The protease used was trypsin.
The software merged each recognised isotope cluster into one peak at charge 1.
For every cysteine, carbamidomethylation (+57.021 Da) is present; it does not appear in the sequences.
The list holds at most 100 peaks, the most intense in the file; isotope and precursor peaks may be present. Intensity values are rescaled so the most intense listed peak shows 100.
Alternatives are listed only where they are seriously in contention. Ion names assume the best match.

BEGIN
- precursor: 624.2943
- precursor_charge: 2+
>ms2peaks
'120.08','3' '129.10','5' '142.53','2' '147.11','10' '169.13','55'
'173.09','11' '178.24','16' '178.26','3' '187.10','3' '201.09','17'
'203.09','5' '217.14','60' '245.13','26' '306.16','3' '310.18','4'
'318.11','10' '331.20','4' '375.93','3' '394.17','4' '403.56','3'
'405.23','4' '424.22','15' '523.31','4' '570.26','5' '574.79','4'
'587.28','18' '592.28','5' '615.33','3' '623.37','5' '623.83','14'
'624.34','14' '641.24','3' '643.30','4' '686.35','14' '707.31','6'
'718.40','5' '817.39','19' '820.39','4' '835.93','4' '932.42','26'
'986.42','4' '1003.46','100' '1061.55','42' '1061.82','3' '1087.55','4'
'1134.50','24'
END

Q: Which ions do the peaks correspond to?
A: 147.11 [y1 +K], 310.18 [y2 +Y], 424.22 [y3 +N], 587.28 [y4 +Y], 686.35 [y5 +V], 817.39 [y6 +M], 932.42 [y7 +N(+0.98)], 1003.46 [y8 +A], 1134.50 [y9 +M], 245.13 [b2 +LM], 129.10 [y1-H2O], 570.26 [y4-NH3], 986.42 [y8-NH3], 643.30 [b6-H2O], 217.14 [a2], 203.09 [internal-MA], 318.11 [internal-MAN(+0.98)]

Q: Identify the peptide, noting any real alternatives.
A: LMAN(+0.98)MVYNYK, probability 99%

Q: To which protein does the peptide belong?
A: Proteasome subunit beta (LOC118277502, A0A2H1W5W8, Spodoptera frugiperda), residues 155 to 164 (not unique: other genes encoding it, 1).

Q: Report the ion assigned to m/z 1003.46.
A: Ion y8 is the peak at m/z 1003.46: the last 8 residues (ANMVYNYK), charge 1+.